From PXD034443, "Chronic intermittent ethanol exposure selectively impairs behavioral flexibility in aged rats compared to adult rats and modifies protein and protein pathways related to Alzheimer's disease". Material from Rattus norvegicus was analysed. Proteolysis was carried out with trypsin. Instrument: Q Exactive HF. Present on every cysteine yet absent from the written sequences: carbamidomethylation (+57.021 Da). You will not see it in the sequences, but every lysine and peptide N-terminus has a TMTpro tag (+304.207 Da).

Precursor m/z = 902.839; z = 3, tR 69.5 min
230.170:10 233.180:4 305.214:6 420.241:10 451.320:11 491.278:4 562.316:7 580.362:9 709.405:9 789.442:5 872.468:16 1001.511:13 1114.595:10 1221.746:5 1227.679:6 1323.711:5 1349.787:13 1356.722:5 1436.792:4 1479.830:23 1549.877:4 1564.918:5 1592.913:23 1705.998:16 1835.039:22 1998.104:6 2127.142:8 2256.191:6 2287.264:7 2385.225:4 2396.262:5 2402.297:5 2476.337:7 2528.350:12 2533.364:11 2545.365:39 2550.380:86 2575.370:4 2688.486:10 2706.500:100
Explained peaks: 451.320 [y1]; 580.362 [y2]; 709.405 [y3]; 872.468 [y4]; 1001.511 [y5]; 1114.595 [y6]; 1227.679 [y7]; 1356.722 [y8]; 2287.264 [y14]; 420.241 [b1]; 491.278 [b2]; 562.316 [b3]; 789.442 [b5]; 1221.746 [b6]; 1479.830 [b8]; 1592.913 [b9]; 1705.998 [b10]; 1835.039 [b11]; 1998.104 [b12]; 2127.142 [b13]; 2256.191 [b14]; 1564.918 [a9]; 2706.500 [prec]; 305.214 [whole tag]
Call: DAALNKEELLEYEEK, confident
Molecular formula: C102[13C]21H199N21[15N]6O39 | Theoretical neutral mass: 2705.4945 Da | Explained intensity: 60% | From protein: Ubiquitin carboxyl-terminal hydrolase (Usp5, A6ILL7) | Location: 494-508 | Termini: one end was not made by the enzyme